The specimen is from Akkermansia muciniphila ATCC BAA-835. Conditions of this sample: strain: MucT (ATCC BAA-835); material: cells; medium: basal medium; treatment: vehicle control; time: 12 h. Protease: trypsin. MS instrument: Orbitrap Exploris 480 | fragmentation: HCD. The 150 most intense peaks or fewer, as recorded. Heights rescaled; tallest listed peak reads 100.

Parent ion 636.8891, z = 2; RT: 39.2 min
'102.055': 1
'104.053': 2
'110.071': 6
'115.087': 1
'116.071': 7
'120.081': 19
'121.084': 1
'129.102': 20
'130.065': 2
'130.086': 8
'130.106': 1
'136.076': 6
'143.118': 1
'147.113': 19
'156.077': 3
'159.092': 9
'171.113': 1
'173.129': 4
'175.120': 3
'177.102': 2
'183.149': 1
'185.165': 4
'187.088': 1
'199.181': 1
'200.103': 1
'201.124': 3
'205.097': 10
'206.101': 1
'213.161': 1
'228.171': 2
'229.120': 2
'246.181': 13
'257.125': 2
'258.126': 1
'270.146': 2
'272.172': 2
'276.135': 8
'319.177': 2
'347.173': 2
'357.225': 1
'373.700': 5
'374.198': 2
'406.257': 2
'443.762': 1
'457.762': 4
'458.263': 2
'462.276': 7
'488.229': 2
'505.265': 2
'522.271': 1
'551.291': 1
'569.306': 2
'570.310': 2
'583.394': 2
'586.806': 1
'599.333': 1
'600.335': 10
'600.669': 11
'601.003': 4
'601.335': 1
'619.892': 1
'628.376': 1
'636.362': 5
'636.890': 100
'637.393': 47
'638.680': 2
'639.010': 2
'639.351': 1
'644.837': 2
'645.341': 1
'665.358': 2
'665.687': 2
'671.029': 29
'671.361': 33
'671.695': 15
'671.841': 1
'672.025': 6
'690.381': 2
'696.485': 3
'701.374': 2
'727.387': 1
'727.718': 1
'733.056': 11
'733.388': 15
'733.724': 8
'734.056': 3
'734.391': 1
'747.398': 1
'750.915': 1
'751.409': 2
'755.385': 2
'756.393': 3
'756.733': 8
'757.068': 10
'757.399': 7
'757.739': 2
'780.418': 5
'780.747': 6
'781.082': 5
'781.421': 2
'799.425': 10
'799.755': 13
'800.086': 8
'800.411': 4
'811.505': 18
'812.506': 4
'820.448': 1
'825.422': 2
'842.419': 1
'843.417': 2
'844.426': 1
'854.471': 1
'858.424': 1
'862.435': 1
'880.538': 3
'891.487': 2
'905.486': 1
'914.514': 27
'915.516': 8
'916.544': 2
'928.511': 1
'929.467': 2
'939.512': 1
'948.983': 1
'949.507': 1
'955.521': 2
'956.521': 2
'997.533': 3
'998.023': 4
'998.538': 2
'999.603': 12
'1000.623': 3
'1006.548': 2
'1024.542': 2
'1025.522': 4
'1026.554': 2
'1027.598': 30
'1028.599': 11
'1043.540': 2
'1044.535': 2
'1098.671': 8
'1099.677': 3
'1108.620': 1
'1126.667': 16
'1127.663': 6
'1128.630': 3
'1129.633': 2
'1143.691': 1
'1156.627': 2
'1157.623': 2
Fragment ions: 147.11 -> y1+; 246.18 -> y2+; 462.28 -> y4+; 690.38 -> y6+; 201.12 -> b2+; 357.23 -> b3+; 583.39 -> b5+; 811.51 -> b7+; 406.26 -> b7++; 914.51 -> b8+; 457.76 -> b8++; 1027.60 -> b9+; 1126.67 -> b10+; 129.10 -> y1-H2O+; 130.09 -> y1-NH3+; 228.17 -> y2-H2O+; 173.13 -> a2+; 999.60 -> a9+; 1098.67 -> a10+; 628.38 -> prec-NH3++; 636.89 -> prec++; 130.11 -> y1-H2O+ iso1; 458.26 -> b8++ iso1; 637.39 -> prec++ iso1; 812.51 -> b7+ iso1; 915.52 -> b8+ iso1; 1028.60 -> b9+ iso1; 1099.68 -> a10+ iso1; 1127.66 -> b10+ iso1
Best hit: SIRLILDCIVK
Est. probability: 99%
Mods: none
Elemental formula: C57H105N15O15S
Theoretical neutral mass: 1271.7635 Da
Precursor mass error: +0.1 ppm
Source protein: Small ribosomal subunit protein uS2 (rpsB, B2UPX6)
Species: Akkermansia muciniphila
Observed mass: 1271.764 Da